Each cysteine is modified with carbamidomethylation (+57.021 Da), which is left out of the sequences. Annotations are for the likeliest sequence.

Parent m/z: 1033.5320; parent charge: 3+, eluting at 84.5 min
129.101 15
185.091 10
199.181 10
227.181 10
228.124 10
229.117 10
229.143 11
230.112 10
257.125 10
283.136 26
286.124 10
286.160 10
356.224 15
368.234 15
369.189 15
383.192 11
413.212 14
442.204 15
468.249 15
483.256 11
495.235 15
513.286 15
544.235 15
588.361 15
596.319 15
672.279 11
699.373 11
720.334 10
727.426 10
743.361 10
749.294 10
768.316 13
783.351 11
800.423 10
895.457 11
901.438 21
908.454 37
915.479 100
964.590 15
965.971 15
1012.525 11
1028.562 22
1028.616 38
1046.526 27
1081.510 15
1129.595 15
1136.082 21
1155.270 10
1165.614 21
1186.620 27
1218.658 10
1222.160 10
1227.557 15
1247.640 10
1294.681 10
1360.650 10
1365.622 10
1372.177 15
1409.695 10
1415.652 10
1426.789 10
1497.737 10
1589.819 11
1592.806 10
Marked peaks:
915.479	y8
1028.562	y9
1165.614	y10
1589.819	y13
908.454	y15 2+
965.971	y16 2+
1136.082	y20 2+
1186.620	y21 2+
1372.177	y25 2+
356.224	b3
286.160	y5-NH3 2+
699.373	y6-H2O
800.423	y7-H2O
1294.681	y11-H2O
1409.695	y12-NH3
199.181	a2
230.112	internal-ATG
Proposed peptides:
1. LLEAQTATGGIIDPEYNFHLPTEIATQR (90%)
Monoisotopic mass: 3097.5720 Da; Error: +0.7 ppm; Backbone bonds with an ion: 9 of 27; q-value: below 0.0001; Precursor neutral mass: 3097.574 Da; Residues whose order the peaks leave open: L1-E3, A4-A7, G9-I12, P14-E15, Y16-F18, P21-R28

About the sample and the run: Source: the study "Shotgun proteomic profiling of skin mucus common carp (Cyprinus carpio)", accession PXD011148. Species of origin: Cyprinus carpio. Conditions of this sample: material: skin mucus; treatment: Ichthyophthirius multifiliis exposure by cohabitation; time: 1 day post-exposure; group: exposed 1 day. Cleavage enzyme: trypsin. Run on TripleTOF 5600.